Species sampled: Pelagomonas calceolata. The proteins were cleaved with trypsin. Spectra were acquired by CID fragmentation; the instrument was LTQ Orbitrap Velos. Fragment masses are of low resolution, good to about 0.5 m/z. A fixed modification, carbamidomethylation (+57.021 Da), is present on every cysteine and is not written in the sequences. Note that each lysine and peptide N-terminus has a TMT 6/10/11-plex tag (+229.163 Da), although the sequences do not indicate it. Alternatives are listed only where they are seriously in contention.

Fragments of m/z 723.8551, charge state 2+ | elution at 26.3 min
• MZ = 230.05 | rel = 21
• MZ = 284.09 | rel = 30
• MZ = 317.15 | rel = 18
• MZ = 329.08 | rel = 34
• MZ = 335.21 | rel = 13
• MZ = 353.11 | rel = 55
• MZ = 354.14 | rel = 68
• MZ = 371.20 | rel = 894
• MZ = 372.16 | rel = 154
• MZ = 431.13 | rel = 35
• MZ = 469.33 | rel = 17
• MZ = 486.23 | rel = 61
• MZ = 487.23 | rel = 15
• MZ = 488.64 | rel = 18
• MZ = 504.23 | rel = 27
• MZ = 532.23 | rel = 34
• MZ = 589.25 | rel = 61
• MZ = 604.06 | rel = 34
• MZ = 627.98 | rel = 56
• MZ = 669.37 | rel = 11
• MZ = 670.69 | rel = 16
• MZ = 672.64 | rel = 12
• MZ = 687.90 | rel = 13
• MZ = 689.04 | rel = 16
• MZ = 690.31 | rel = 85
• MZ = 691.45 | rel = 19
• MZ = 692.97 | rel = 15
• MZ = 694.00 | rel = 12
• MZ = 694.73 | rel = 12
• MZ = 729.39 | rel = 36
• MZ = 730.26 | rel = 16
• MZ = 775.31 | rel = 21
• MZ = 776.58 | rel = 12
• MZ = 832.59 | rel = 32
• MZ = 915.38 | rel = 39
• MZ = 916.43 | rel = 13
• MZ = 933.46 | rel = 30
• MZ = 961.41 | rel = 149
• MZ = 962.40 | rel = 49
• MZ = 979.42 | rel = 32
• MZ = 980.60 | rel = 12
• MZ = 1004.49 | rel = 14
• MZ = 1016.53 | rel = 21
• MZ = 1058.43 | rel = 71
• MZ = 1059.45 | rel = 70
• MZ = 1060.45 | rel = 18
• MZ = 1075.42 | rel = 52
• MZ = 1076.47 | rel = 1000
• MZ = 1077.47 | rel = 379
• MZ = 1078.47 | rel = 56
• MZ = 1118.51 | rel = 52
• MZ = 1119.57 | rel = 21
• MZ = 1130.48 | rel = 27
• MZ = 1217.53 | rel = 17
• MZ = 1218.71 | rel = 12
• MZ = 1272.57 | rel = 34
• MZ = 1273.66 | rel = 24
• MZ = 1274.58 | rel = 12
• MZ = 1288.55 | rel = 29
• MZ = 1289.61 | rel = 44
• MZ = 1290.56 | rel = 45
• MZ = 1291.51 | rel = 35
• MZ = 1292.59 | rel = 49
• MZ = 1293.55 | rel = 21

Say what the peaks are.
353.11 y3-H2O, 354.14 y3-NH3, 371.20 y3, 372.16 y3 iso1, 431.13 b2, 486.23 y4, 487.23 y4 iso1, 504.23 a3, 532.23 b3, 589.25 b4, 690.31 a5, 729.39 y7, 730.26 y7 iso1, 775.31 b6, 915.38 y9, 916.43 y9 iso1, 933.46 a8, 961.41 b8, 962.40 b8 iso1, 1016.53 y10, 1058.43 b9-H2O, 1076.47 b9, 1077.47 b9 iso1, 1130.48 y11, 1272.57 b11, 1273.66 b11 iso1

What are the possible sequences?
  SNTGEGGEDPVR 99%

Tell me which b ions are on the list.
b2, b3, b4, b6, b8, b9 and b11.